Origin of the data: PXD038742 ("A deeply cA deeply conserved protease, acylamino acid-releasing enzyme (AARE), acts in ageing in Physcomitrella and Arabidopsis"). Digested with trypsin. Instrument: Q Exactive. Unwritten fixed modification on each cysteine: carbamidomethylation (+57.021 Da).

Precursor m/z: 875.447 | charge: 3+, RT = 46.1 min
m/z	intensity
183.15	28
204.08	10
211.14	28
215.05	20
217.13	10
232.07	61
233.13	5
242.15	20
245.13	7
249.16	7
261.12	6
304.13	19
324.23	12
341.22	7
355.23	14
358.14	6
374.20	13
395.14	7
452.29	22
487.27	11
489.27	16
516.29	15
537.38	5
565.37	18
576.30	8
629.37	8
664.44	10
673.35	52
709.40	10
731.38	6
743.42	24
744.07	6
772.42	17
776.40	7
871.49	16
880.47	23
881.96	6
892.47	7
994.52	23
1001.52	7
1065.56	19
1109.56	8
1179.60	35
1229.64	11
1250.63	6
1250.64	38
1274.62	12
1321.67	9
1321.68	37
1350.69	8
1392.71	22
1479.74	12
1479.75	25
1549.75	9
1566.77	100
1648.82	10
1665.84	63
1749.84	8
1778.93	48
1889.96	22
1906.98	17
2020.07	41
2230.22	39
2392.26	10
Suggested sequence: ACYPILQLVSSAAANANHNLNLNR, very strong
Calculated monoisotopic mass: 2623.3289 Da
Protein match: Large ribosomal subunit protein uL22c (rpl22, Q6YXK7)
Location: 50-73
Measured neutral mass: 2623.319 Da
Residues the ladder does not order: A1-C2, P4-I5, N21-R24
Ions assigned:
ion	m/z
y15	1566.77
y16	1665.84
b2	232.07
y17	1778.93
y19	2020.07
y21	2230.22
y11	1250.64
y10	1179.60
internal-PI	211.14
internal-PI-CO	183.15
y6	743.42
y8	994.52
y7	880.47
y18-NH3	1889.96
y13	1392.71
internal-PILQ	452.29
internal-LQ	242.15
y9	1065.56
internal-PILQL	565.37
y18	1906.98
y4	516.29
internal-ILQ	355.23
y14	1479.74
internal-PIL	324.23
internal-PILQLV	664.44
a2	204.08
y16-NH3	1648.82
y15-NH3	1549.75
y12	1321.67
y5	629.37
b3	395.14
internal-QLV	341.22
y21(3+)	744.07
y14-H2O(2+)	731.38
internal-YP	261.12
internal-YP-CO	233.13